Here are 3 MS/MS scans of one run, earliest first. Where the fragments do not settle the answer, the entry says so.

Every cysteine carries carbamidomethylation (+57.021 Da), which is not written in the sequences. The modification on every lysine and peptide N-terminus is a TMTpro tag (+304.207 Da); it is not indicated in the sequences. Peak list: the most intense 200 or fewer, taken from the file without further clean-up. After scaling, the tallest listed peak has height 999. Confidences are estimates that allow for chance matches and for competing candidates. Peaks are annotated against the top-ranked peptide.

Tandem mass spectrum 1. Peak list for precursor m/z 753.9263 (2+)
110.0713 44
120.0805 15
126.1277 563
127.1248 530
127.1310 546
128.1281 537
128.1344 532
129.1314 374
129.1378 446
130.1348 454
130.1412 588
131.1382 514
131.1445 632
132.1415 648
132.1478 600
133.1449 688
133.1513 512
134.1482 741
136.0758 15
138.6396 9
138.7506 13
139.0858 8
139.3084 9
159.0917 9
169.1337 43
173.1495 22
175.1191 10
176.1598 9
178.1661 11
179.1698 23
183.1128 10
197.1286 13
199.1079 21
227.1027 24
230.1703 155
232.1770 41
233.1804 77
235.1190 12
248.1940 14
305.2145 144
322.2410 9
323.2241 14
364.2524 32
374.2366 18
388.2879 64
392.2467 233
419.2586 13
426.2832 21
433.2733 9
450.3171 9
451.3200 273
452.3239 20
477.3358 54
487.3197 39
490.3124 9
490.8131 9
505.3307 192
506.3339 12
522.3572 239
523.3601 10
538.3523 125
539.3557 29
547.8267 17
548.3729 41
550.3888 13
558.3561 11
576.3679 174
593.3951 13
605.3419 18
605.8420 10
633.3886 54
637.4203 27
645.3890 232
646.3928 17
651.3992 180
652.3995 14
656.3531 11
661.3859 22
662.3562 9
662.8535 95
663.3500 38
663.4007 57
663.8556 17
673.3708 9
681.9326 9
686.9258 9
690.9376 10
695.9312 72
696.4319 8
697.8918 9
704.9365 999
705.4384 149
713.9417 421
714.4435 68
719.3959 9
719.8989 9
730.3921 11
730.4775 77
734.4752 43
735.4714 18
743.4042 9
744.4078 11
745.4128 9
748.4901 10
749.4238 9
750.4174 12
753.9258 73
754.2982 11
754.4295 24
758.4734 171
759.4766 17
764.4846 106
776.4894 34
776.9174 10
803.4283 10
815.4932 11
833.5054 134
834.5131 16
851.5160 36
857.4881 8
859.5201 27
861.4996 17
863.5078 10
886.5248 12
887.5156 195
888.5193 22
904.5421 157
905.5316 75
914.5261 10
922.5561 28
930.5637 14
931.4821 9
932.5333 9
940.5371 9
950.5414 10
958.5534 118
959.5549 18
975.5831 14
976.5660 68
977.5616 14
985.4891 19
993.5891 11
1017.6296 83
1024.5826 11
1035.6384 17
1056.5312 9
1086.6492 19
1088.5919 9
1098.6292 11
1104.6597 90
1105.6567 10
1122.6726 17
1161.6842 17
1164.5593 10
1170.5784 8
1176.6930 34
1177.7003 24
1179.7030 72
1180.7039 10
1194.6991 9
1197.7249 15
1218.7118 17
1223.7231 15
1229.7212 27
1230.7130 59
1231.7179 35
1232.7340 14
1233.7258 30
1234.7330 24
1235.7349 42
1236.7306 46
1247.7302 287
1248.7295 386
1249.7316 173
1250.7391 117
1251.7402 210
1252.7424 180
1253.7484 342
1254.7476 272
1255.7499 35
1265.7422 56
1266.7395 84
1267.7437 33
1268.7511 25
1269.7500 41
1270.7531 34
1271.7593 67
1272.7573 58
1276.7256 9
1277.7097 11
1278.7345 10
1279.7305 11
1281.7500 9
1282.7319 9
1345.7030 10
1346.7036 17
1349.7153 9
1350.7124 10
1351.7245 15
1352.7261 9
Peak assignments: 451.3200 = y1 +K; 522.3572 = y2 +A; 651.3992 = y3 +E; 764.4846 = y4 +I; 931.4821 = y5 +S[Phospho]; 392.2467 = b1 +S; 505.3307 = b2 +L; 576.3679 = b3 +A; 985.4891 = b6 +S[Phospho]IE; 1056.5312 = b7 +A; 633.3886 = y3-H2O; 374.2366 = y4-NH3++; 833.5054 = y5-H3PO4; 904.5421 = y6-H3PO4; 1017.6296 = y7-H3PO4; 487.3197 = b2-H2O; 558.3561 = b3-H2O; 645.3890 = b4-H3PO4; 758.4734 = b5-H3PO4; 887.5156 = b6-H3PO4; 958.5534 = b7-H3PO4; 364.2524 = a1; 477.3358 = a2; 548.3729 = a3; 704.9365 = precursor-H3PO4++; 753.9258 = precursor++; 305.2145 = whole tag; 126.1277 = reporter ion; 127.1248 = reporter ion; 127.1310 = reporter ion; 128.1281 = reporter ion; 128.1344 = reporter ion; 129.1314 = reporter ion; 129.1378 = reporter ion; 130.1348 = reporter ion; 130.1412 = reporter ion; 131.1382 = reporter ion; 131.1445 = reporter ion; 132.1415 = reporter ion; 132.1478 = reporter ion; 133.1449 = reporter ion; 133.1513 = reporter ion; 134.1482 = reporter ion; 452.3239 = y1 isotope; 506.3339 = b2 isotope; 523.3601 = y2 isotope; 646.3928 = b4-H3PO4 isotope; 652.3995 = y3 isotope; 705.4384 = precursor-H3PO4++ isotope; 754.4295 = precursor++ isotope; 759.4766 = b5-H3PO4 isotope; 834.5131 = y5-H3PO4 isotope; 888.5193 = b6-H3PO4 isotope; 959.5549 = b7-H3PO4 isotope
Proposed peptides: {"SLAS[Phospho]IEAK": "confident"}

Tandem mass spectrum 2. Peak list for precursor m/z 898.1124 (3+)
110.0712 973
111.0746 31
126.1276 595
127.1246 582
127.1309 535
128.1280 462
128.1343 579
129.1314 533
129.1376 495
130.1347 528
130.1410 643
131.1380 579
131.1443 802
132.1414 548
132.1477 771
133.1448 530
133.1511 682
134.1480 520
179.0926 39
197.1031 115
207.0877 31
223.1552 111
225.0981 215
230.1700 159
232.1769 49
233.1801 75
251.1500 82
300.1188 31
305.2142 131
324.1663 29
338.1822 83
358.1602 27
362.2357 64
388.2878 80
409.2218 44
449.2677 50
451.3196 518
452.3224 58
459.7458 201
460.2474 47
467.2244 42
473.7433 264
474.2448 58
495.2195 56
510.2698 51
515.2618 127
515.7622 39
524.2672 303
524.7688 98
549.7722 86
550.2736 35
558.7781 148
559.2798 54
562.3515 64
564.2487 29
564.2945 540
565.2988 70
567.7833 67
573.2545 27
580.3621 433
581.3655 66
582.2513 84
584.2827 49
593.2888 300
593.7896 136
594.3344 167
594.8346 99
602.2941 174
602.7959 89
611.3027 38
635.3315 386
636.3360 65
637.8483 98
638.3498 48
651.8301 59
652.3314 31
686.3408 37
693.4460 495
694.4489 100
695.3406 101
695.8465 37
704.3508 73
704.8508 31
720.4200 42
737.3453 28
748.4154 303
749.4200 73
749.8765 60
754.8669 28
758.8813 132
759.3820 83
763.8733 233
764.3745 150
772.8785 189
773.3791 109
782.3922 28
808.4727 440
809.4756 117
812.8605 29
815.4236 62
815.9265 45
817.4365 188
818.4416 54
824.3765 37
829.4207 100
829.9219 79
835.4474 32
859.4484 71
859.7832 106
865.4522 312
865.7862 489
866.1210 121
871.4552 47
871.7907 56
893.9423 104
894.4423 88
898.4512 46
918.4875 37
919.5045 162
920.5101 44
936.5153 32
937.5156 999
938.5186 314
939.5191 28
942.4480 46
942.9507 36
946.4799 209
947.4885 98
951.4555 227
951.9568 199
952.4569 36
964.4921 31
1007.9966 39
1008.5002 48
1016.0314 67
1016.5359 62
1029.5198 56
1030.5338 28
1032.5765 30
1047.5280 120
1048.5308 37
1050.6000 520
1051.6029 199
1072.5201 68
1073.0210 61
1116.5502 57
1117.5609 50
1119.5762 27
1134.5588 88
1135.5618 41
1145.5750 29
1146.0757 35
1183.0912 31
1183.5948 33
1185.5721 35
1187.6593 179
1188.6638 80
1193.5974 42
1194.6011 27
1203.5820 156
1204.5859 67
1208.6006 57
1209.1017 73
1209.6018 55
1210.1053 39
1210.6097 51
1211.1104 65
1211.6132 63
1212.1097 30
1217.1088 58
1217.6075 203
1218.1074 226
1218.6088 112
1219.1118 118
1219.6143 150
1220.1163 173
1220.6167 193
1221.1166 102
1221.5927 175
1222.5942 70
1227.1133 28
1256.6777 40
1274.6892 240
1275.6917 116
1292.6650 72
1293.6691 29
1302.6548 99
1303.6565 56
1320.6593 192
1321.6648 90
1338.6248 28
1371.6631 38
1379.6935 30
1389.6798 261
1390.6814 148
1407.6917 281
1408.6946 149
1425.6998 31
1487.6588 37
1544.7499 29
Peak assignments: 451.3196 = y1 +K; 580.3621 = y2 +E; 693.4460 = y3 +L; 808.4727 = y4 +D; 937.5156 = y5 +E; 1050.6000 = y6 +I; 1187.6593 = y7 +H; 594.3344 = y7++; 1274.6892 = y8 +S; 637.8483 = y8++; 362.2357 = b1 +G; 449.2677 = b2 +S; 564.2945 = b3 +D; 635.3315 = b4 +A; 748.4154 = b5 +L; 835.4474 = b6 +S; 964.4921 = b7 +E; 562.3515 = y2-H2O; 919.5045 = y5-H2O; 1256.6777 = y8-H2O; 1016.0314 = y16-H3PO4++; 817.4365 = b6-H2O; 946.4799 = b7-H2O; 1047.5280 = b8-H3PO4; 1134.5588 = b9-H3PO4; 1221.5927 = b10-H3PO4; 1320.6593 = b11-H3PO4; 1407.6917 = b12-H3PO4; 1487.6588 = b12-H2O; 1544.7499 = b13-H3PO4; 772.8785 = b13-H3PO4++; 812.8605 = b13-H2O++; 829.4207 = b14-H3PO4++; 893.9423 = b15-H3PO4++; 951.4555 = b16-H3PO4++; 1007.9966 = b17-H3PO4++; 1072.5201 = b18-H3PO4++; 720.4200 = a5; 865.4522 = precursor-H3PO4+++; 197.1031 = int(SH-CO); 207.0877 = int(SH-H2O); 223.1552 = int(HI-CO); 225.0981 = int(SH); 251.1500 = int(HI); 324.1663 = int(VSH); 338.1822 = int(SHI); 358.1602 = int(IED); 467.2244 = int(SHIE); 495.2195 = int(HIED); 110.0712 = Imm-H; 305.2142 = whole tag; 126.1276 = reporter ion; 127.1246 = reporter ion; 127.1309 = reporter ion; 128.1280 = reporter ion; 128.1343 = reporter ion; 129.1314 = reporter ion; 129.1376 = reporter ion; 130.1347 = reporter ion; 130.1410 = reporter ion; 131.1380 = reporter ion; 131.1443 = reporter ion; 132.1414 = reporter ion; 132.1477 = reporter ion; 133.1448 = reporter ion; 133.1511 = reporter ion; 134.1480 = reporter ion; 111.0746 = Imm-H isotope; 452.3224 = y1 isotope; 565.2988 = b3 isotope; 581.3655 = y2 isotope; 594.8346 = y7++ isotope; 636.3360 = b4 isotope; 638.3498 = y8++ isotope; 694.4489 = y3 isotope; 749.4200 = b5 isotope; 773.3791 = b13-H3PO4++ isotope; 809.4756 = y4 isotope; 818.4416 = b6-H2O isotope; 829.9219 = b14-H3PO4++ isotope; 865.7862 = precursor-H3PO4+++ isotope; 866.1210 = precursor-H3PO4+++ 2nd isotope; 894.4423 = b15-H3PO4++ isotope; 920.5101 = y5-H2O isotope; 938.5186 = y5 isotope; 939.5191 = y5 2nd isotope; 947.4885 = b7-H2O isotope; 951.9568 = b16-H3PO4++ isotope; 952.4569 = b16-H3PO4++ 2nd isotope; 1008.5002 = b17-H3PO4++ isotope; 1016.5359 = y16-H3PO4++ isotope; 1048.5308 = b8-H3PO4 isotope; 1051.6029 = y6 isotope; 1073.0210 = b18-H3PO4++ isotope; 1135.5618 = b9-H3PO4 isotope; 1188.6638 = y7 isotope; 1222.5942 = b10-H3PO4 isotope; 1275.6917 = y8 isotope; 1321.6648 = b11-H3PO4 isotope; 1408.6946 = b12-H3PO4 isotope
Proposed peptides: {"GSDALSET[Phospho]SSVSHIEDLEK": "tentative", "GSDALS[Phospho]ETSSVSHIEDLEK": "tentative", "GSDALSETS[Phospho]SVSHIEDLEK": "doubtful"}
Localization is not certain.

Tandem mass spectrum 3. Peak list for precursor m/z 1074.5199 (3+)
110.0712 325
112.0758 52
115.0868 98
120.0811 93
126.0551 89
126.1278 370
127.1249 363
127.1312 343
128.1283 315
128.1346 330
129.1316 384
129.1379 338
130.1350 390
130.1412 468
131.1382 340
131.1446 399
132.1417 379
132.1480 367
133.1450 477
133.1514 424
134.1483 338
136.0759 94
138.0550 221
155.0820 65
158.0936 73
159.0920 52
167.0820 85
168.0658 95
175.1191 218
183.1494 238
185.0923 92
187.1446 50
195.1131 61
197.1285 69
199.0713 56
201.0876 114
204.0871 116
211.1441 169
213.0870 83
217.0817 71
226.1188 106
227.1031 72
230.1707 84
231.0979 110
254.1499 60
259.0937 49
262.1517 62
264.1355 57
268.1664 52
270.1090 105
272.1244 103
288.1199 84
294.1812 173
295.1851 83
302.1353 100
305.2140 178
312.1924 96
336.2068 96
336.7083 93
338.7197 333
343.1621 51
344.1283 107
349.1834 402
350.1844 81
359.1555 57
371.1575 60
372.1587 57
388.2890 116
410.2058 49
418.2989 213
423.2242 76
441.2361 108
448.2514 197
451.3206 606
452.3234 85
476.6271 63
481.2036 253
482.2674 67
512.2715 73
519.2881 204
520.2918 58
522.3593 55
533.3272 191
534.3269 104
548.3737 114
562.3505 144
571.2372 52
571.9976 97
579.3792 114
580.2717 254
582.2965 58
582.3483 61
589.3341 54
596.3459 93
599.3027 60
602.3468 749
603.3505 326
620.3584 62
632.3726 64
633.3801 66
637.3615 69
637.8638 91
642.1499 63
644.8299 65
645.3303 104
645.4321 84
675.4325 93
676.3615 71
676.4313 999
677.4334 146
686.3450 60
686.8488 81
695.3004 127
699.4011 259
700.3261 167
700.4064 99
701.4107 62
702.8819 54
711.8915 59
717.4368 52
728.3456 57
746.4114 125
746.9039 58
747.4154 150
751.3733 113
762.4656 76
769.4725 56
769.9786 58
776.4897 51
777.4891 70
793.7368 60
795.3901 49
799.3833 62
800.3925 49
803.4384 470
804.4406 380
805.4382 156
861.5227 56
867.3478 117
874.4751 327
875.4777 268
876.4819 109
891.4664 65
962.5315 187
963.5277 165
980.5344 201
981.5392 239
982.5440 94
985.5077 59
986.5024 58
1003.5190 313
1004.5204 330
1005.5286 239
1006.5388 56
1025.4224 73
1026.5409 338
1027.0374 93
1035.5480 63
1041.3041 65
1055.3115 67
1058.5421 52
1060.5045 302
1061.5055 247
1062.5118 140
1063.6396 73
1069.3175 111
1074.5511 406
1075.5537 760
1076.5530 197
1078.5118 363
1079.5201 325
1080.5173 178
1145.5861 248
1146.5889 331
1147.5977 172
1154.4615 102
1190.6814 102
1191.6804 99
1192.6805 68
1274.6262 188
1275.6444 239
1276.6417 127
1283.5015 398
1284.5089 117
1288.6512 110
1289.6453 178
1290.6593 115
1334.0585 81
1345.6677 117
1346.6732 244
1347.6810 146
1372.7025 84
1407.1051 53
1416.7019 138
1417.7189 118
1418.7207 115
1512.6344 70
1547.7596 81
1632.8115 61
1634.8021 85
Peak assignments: 175.1191 = y1 +R; 262.1517 = y2 +S; 349.1834 = y3 +S; 448.2514 = y4 +V; 519.2881 = y5 +A; 632.3726 = y6 +L; 746.4114 = y7 +N; 803.4384 = y8 +G; 874.4751 = y9 +A; 1003.5190 = y10 +E; 1145.5861 = y12 +AA; 1274.6262 = y13 +E; 1345.6677 = y14 +A; 1416.7019 = y15 +A; 418.2989 = b1 +L; 533.3272 = b2 +D; 700.3261 = b3 +S[Phospho]; 1078.5118 = b7; 1288.6512 = b9 +PI; 158.0936 = y1-NH3; 985.5077 = y10-H2O; 602.3468 = b3-H3PO4; 699.4011 = b4-H3PO4; 980.5344 = b7-H3PO4; 1060.5045 = b7-H2O; 1190.6814 = b9-H3PO4; 270.1090 = int(EAS-H2O); 272.1244 = int(EAA); 288.1199 = int(EAS); 294.1812 = int(PIT-H2O); 302.1353 = int(TEA); 312.1924 = int(PIT); 343.1621 = int(AAEA); 359.1555 = int(ASEA); 441.2361 = int(PITE); 512.2715 = int(PITEA); 589.3341 = int(PPPSPI); 599.3027 = int(PITEAS); 305.2140 = whole tag; 126.1278 = reporter ion; 127.1249 = reporter ion; 127.1312 = reporter ion; 128.1283 = reporter ion; 128.1346 = reporter ion; 129.1316 = reporter ion; 129.1379 = reporter ion; 130.1350 = reporter ion; 130.1412 = reporter ion; 131.1382 = reporter ion; 131.1446 = reporter ion; 132.1417 = reporter ion; 132.1480 = reporter ion; 133.1450 = reporter ion; 133.1514 = reporter ion; 134.1483 = reporter ion; 350.1844 = y3 isotope; 520.2918 = y5 isotope; 534.3269 = b2 isotope; 603.3505 = b3-H3PO4 isotope; 700.4064 = b4-H3PO4 isotope; 701.4107 = b4-H3PO4 2nd isotope; 804.4406 = y8 isotope; 805.4382 = y8 2nd isotope; 875.4777 = y9 isotope; 876.4819 = y9 2nd isotope; 981.5392 = b7-H3PO4 isotope; 982.5440 = b7-H3PO4 2nd isotope; 986.5024 = y10-H2O isotope; 1004.5204 = y10 isotope; 1005.5286 = y10 2nd isotope; 1006.5388 = y10 3rd isotope; 1061.5055 = b7-H2O isotope; 1062.5118 = b7-H2O 2nd isotope; 1079.5201 = b7 isotope; 1080.5173 = b7 2nd isotope; 1146.5889 = y12 isotope; 1147.5977 = y12 2nd isotope; 1191.6804 = b9-H3PO4 isotope; 1192.6805 = b9-H3PO4 2nd isotope
Proposed peptides: {"LDS[Phospho]PPPSPITEASEAAEAAEAGNLAVSSR": "confident"}

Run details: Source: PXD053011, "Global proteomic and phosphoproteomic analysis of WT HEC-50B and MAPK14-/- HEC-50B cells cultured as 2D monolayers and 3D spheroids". Species sampled: Homo sapiens. Sample conditions: strain: HEC-50B; material: cells; time: 12 days culture; extract: phosphopeptides (Fe-NTA enrichment); mixed conditions: wild type and MAPK14 knockout, 2D monolayer and 3D spheroid; fraction: 4. Enzymatic digestion was performed using trypsin. Instrument: Orbitrap Exploris 480; fragmentation: HCD.